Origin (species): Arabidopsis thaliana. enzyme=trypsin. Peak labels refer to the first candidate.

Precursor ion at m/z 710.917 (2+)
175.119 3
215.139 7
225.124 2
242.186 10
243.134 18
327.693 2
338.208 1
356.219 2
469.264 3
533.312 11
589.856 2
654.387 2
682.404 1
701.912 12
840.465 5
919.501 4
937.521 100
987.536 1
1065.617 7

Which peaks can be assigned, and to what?
175.12: y(1) | 215.14: a(2) | 225.12: b(2)-H2O | 242.19: internal LK | 243.13: b(2) | 338.21: b(3)-H2O | 356.22: b(3) | 469.26: y(9)(2+) | 533.31: y(10)(2+) | 589.86: y(11)(2+) | 682.40: y(6) | 701.91: prec-H2O(2+) | 840.47: y(8) | 937.52: y(9) | 1065.62: y(10)

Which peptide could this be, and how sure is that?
{"ELLKPSASVALHR": "99%"}

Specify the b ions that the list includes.
b2 and b3.